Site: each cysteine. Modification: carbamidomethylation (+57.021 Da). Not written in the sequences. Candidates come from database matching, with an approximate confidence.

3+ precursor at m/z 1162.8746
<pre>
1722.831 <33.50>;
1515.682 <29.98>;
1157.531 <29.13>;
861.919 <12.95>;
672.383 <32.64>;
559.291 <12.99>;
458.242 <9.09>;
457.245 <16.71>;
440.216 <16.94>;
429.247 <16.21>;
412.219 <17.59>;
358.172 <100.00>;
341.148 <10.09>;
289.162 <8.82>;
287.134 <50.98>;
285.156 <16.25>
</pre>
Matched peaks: 289.162 -> y2 +NR; 559.291 -> y5 +AQA; 672.383 -> y6 +L; 1722.831 -> y16; 861.919 -> y16(2+); 1515.682 -> y29(2+); 287.134 -> b3 +TAN; 358.172 -> b4 +A; 341.148 -> b4-NH3; 440.216 -> b5-NH3; 1157.531 -> b12-NH3; 285.156 -> int NAV
Interpretation: TANAVFGNDGNLDDSATTPGQAHQAVM(+15.99)DLAQANR
Chance of being right: 0.60
Could also be: other, probability 0.40

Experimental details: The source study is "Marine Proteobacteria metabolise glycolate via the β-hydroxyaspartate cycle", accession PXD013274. Sample origin: Paracoccus denitrificans PD1222. The sample: strain: PD1222; material: cells; time: mid-exponential phase; extract: SDS lysate, tryptic peptides (SP3). Cleavage enzyme: trypsin. The instrument in this experiment was Q Exactive.